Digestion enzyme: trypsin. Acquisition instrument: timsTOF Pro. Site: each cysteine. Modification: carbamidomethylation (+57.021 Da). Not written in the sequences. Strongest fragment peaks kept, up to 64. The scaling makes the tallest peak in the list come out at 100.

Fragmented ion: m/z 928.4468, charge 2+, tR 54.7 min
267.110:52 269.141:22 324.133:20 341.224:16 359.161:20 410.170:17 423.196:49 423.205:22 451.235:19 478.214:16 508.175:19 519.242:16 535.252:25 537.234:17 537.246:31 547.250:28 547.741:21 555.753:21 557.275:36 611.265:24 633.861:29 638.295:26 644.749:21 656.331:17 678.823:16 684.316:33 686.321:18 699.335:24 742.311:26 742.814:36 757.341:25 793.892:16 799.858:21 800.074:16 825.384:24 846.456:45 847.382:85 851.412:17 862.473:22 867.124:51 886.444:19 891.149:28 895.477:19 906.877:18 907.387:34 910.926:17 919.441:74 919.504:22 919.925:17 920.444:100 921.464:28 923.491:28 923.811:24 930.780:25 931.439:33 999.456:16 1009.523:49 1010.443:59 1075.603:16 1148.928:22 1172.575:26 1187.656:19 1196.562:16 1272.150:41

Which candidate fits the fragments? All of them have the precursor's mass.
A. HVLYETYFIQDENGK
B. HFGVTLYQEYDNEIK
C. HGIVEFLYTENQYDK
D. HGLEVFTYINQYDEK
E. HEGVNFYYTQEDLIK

E; HEGVNFYYTQEDLIK. Match counts for b and y ions: 1 for A, 0 for B, 0 for C, 0 for D and 11 for E.

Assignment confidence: 99%
Fragment assignments:
267.110  b2+
324.133  b3+
359.161  internal TQE
423.196  b4+
537.246  b5+
547.250  b9-H2O++
547.741  b9-NH3++
611.265  b10-H2O++
684.316  b6+
742.311  b12++
742.814  b12++ 13C
846.456  y7+
847.382  b7+
851.412  y14-NH3++
919.441  parent-H2O++
919.925  parent-NH3++
1009.523  y8+
1010.443  b8+
1172.575  y9+